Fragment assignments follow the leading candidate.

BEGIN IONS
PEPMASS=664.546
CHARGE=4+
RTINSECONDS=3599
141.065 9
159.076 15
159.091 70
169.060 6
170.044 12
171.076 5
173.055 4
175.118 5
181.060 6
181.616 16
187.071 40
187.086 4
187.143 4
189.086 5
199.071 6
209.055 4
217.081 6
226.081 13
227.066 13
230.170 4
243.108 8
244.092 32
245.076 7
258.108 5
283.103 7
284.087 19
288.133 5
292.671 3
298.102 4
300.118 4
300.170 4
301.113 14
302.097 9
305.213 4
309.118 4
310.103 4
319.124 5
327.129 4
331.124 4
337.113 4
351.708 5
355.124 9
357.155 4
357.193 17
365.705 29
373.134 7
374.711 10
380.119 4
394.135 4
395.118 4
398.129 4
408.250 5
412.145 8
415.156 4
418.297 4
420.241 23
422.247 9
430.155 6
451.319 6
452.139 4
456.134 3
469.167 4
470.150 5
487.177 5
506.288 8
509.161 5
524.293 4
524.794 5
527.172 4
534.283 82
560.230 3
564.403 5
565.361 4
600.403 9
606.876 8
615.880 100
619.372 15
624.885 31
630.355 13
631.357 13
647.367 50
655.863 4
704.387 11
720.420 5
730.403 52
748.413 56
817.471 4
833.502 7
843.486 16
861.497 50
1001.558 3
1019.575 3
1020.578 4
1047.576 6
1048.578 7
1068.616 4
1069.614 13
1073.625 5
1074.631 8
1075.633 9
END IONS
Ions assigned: y3 +GEN (319.124), b1 +(tmtpro)-D (420.241), b2 +N (534.283), b3 +L (647.367), b4 +T (748.413), b5 +L (861.497), b6 +W (1047.576), y2-H2O (244.092), y2-NH3 (245.076), y3-H2O (301.113), y3-NH3 (302.097), y4-H2O (430.155), y5-H2O (487.177), b4-H2O (730.403), b5-H2O (843.486), a2 (506.288), a3 (619.372), a4 (720.420), a5 (833.502), a6 (1019.575), internal-EG-CO (159.076), internal-EG-H2O (169.060), internal-TS-H2O (171.076), internal-GD (173.055), internal-EG (187.071), internal-TS (189.086), internal-SE-H2O (199.071), internal-SE (217.081), internal-NQ (243.108), internal-AGE (258.108), internal-WT (288.133), internal-LW (300.170), internal-SEN (331.124), internal-EGDA (373.134), internal-NQGD (415.156), immonium W (159.091), cleaved tag (305.213), a6 isotope (1020.578), b6 isotope (1048.578)
Assignment: (tmtpro)-DNLTLWTSENQGDEGDAGEGEN [90%]
Modifications: a TMTpro tag on the N-terminus
Chemical formula: C102[13C]7H164N28[15N]2O47
Theoretical neutral mass: 2654.1541 Da
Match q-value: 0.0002
Source protein: 14-3-3 protein beta/alpha (YWHAB, P31946)
Neutral mass: 2654.155 Da
Stretches of unproven order: T7-E19, G20-N22

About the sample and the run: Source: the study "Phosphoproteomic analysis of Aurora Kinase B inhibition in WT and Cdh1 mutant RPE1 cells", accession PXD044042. The sample under study is from Homo sapiens. The peptides come from proteins digested with trypsin. Acquisition details: instrument Orbitrap Eclipse, fragmentation HCD.